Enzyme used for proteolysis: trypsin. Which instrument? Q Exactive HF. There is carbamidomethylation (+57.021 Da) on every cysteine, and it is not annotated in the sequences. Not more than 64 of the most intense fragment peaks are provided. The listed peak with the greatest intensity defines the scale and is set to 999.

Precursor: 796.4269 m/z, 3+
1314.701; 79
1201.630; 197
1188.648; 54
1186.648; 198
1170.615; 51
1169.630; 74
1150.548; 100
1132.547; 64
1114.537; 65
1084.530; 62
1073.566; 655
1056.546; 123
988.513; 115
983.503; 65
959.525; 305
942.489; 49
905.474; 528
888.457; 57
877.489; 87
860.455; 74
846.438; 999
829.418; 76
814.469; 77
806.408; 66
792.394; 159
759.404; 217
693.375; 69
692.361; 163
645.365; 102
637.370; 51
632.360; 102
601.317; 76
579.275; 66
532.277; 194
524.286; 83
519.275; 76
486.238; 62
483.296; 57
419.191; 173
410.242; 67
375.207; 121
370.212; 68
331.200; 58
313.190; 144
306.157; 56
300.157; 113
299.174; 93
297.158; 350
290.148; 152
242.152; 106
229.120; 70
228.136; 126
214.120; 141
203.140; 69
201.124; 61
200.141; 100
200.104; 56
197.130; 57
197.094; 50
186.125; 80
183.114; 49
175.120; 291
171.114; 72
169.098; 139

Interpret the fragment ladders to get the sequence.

Precursor m/z 796.4269 at 3+ works out to 2386.259 Da neutral mass.

Here is the y series, read from the C-terminus and starting from water plus a proton (19.018):
y1 175.120: +156.102 = R
y2 290.148: +115.028 = D
y3 419.191: +129.043 = E
y4 532.277: +113.086 = L/I
y5 645.365: +113.088 = L/I
y6 759.404: +114.039 = N
y7 846.438: +87.034 = S
y8 959.525: +113.087 = L/I
y10 1186.648: +227.123 = a gap, perhaps A + R, or L/I + N, or Q + V
Between the last y ion and the whole peptide (MH+): 1200.62 = a stretch that the mass alone does not identify

From a start of one proton (1.007), the b ions read from the N-terminal end:
b2 214.120: +213.113 = a gap, perhaps G + R, or N + V
b 519.275: +305.155 = a stretch that the mass alone does not identify
b 632.360: +113.085 = L/I
b 792.394: +160.034 = C(+57.02)
b 905.474: +113.080 = L/I
b 1073.566: +168.092 = a gap, perhaps A + P
b 1201.630: +128.064 = Q
b 1314.701: +113.071 = L/I

Across the two ladders, b 1314.701 to the complement of y 959.525: 114.05 = N

What the steps support is <gap 213.113><gap 305.155>LCL<gap 168.092>QLNLSNLLEDR; they leave the rest open. L stands for leucine or isoleucine, which have the same mass.

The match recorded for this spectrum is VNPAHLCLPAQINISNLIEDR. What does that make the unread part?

VN weighs 213.111, for the gap of 213.113.
PAH weighs 305.149, for the gap of 305.155.
PA weighs 168.090, for the gap of 168.092.
The whole peptide comes to 2386.243 Da, against 2386.259 measured.

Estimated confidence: 99%
Fragment assignments:
| m/z | ion |
|---|---|
| 169.098 | internal PA |
| 175.120 | y1 |
| 183.114 | internal IS-18 |
| 186.125 | a2 |
| 197.094 | b2-17 |
| 200.104 | internal AQ |
| 200.141 | internal IN-28 |
| 201.124 | internal IS |
| 214.120 | b2 |
| 228.136 | internal IN |
| 242.152 | internal QI |
| 290.148 | y2 |
| 297.158 | internal PAQ |
| 306.157 | internal PAH |
| 313.190 | internal AQI |
| 410.242 | internal LPAQ |
| 419.191 | y3 |
| 519.275 | b5 |
| 524.286 | internal PAQIN |
| 532.277 | y4 |
| 579.275 | internal PAHLC |
| 601.317 | b11^2 |
| 632.360 | b6 |
| 637.370 | internal PAQINI |
| 645.365 | y5 |
| 692.361 | internal PAHLCL |
| 693.375 | y12^2 |
| 759.404 | y6 |
| 792.394 | b7 |
| 829.418 | y7-17 |
| 846.438 | y7 |
| 905.474 | b8 |
| 942.489 | y8-17 |
| 959.525 | y8 |
| 1056.546 | b10-17 |
| 1073.566 | b10 |
| 1169.630 | y10-17 |
| 1186.648 | y10 |
| 1201.630 | b11 |
| 1314.701 | b12 |